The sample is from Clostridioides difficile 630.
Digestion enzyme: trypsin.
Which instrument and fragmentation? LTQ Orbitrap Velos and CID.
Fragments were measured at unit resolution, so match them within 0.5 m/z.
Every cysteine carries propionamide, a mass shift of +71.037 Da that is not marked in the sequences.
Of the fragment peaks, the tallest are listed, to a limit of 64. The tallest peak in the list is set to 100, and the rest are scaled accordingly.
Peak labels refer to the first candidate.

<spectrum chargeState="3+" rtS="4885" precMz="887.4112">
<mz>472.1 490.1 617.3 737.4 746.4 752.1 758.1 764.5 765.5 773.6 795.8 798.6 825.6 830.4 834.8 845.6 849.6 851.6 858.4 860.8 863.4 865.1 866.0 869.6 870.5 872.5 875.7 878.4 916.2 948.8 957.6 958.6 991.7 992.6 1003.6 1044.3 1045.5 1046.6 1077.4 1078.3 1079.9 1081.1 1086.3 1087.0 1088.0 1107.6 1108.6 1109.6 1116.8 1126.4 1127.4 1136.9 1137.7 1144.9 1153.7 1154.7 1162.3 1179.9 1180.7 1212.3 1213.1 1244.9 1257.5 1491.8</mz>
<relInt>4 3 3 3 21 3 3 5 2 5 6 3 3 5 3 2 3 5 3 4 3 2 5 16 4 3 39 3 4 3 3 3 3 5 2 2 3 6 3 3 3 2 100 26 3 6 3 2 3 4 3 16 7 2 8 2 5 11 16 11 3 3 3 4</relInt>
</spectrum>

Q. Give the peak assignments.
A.
y5: 617.3
y6 +F: 764.5
y8 +DL: 992.6
y9 +D: 1107.6
y12²⁺ +KFY: 773.6
y15²⁺ +DGL: 916.2
y18²⁺ +PNE: 1086.3
y19²⁺ +T: 1136.9
y20²⁺ +S: 1179.9
b5: 490.1
y6-H2O: 746.4
y6 isotope: 765.5
y9 isotope: 1108.6

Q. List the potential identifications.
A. GDESTPNEDGLKFYDDLFDELLK, probability 99%

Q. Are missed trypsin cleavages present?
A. No cut occurred after K12, so the count is 1.